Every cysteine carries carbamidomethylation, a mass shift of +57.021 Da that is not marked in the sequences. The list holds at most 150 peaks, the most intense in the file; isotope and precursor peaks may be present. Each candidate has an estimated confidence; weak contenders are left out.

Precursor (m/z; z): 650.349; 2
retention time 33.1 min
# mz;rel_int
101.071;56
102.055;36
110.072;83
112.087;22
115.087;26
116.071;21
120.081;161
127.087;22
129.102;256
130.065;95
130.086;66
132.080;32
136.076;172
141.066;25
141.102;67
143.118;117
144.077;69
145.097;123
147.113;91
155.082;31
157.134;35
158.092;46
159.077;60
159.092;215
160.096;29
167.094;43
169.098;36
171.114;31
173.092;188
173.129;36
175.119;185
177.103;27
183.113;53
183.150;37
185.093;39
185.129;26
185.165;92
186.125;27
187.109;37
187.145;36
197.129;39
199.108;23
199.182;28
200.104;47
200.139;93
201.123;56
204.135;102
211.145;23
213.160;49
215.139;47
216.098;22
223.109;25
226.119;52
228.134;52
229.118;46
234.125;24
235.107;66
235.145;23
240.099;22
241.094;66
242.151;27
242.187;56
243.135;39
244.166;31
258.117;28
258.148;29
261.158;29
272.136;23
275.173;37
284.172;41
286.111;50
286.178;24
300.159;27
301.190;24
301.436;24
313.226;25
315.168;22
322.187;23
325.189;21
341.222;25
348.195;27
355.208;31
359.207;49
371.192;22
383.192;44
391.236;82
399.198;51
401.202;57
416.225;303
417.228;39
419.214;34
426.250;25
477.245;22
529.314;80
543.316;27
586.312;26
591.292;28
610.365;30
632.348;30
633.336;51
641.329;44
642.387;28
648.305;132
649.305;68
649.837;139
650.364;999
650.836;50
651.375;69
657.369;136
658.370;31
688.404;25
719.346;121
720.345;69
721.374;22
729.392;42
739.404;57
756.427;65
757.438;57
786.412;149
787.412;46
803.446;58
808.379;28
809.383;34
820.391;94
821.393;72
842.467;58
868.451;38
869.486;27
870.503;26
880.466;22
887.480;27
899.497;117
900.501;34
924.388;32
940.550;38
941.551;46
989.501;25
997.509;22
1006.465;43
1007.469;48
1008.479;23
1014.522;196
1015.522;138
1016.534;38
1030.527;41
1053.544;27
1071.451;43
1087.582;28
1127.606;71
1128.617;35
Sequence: none found
Precursor neutral mass: 1298.683 Da

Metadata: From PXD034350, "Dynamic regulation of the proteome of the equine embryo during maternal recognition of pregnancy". Sample organism: Equus caballus. Conditions of this sample: material: embryo (conceptus). Digestion protease: trypsin. The spectra come from Q Exactive HF, and fragmentation was by HCD.